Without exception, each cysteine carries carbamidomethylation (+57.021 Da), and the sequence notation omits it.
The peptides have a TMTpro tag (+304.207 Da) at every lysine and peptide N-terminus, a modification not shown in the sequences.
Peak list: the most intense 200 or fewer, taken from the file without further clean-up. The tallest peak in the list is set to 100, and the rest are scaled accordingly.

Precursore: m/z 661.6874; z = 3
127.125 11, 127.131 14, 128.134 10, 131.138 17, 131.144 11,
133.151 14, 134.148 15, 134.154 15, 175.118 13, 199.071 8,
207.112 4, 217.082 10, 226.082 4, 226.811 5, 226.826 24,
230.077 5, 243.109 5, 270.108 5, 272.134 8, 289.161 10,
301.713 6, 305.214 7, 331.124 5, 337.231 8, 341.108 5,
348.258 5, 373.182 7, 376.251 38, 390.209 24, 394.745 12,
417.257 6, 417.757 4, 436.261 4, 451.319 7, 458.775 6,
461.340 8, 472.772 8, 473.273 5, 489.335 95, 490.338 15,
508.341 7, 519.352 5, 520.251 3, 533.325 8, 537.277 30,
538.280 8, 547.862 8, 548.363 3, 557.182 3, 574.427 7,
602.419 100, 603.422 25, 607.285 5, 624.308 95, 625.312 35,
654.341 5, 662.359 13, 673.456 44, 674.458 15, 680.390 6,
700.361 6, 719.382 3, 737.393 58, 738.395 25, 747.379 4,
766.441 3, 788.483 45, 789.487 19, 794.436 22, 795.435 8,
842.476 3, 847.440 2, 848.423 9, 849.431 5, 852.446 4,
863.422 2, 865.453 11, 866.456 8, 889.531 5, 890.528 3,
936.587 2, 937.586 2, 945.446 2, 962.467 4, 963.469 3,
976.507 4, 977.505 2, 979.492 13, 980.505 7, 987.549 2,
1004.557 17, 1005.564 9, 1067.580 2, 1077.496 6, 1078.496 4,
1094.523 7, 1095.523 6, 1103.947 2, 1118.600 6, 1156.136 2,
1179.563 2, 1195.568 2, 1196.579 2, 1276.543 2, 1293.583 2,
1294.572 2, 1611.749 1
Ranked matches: {"ALLADTDNQLSFTNR": 0.99}
Modified residues: only the fixed ones | Chemical formula: C79[13C]7H140N22[15N]2O29 | Precursor mass error: +0.5 ppm | Share of listed intensity explained: 80% | Bond coverage: 14 of 14 | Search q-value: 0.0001 | Protein's organism: Bdellovibrio bacteriovorus | Neutral mass: 1982.040 Da | Residues the ladder does not order: none
Interpreted peaks:
m/z 175.118: y1
m/z 289.161: y2
m/z 390.209: y3
m/z 537.277: y4
m/z 624.308: y5
m/z 737.393: y6
m/z 865.453: y7
m/z 979.492: y8
m/z 1094.523: y9
m/z 1195.568: y10
m/z 376.251: b1
m/z 489.335: b2
m/z 602.419: b3
m/z 673.456: b4
m/z 788.483: b5
m/z 889.531: b6
m/z 1004.557: b7
m/z 1118.600: b8
m/z 272.134: y2-NH3
m/z 373.182: y3-NH3
m/z 520.251: y4-NH3
m/z 607.285: y5-NH3
m/z 719.382: y6-H2O
m/z 847.440: y7-H2O
m/z 848.423: y7-NH3
m/z 962.467: y8-NH3
m/z 1077.496: y9-NH3
m/z 348.258: a1
m/z 461.340: a2
m/z 574.427: a3
m/z 199.071: DT-H2O internal
m/z 217.082: DT internal
m/z 230.077: DN internal
m/z 243.109: NQ internal
m/z 331.124: TDN internal
m/z 305.214: intact tag
m/z 127.125: reporter
m/z 127.131: reporter
m/z 128.134: reporter
m/z 131.138: reporter
m/z 131.144: reporter
m/z 133.151: reporter
m/z 134.148: reporter
m/z 134.154: reporter
m/z 490.338: b2 13C
m/z 538.280: y4 13C
m/z 603.422: b3 13C
m/z 625.312: y5 13C
m/z 674.458: b4 13C
m/z 738.395: y6 13C
m/z 789.487: b5 13C
m/z 849.431: y7-NH3 13C
m/z 866.456: y7 13C
m/z 890.528: b6 13C
m/z 963.469: y8-NH3 13C
m/z 1005.564: b7 13C
m/z 1078.496: y9-NH3 13C
m/z 1095.523: y9 13C
m/z 1196.579: y10 13C

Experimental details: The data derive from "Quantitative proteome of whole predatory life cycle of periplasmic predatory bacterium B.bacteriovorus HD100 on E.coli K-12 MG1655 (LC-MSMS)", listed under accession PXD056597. The sample under study is from Bdellovibrio bacteriovorus HD100. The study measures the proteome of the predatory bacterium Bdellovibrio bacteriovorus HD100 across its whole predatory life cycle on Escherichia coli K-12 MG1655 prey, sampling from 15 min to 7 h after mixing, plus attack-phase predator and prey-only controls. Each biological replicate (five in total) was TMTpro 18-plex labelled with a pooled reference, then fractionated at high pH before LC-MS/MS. Proteolytic enzyme: trypsin. The instrument was Orbitrap Fusion Lumos.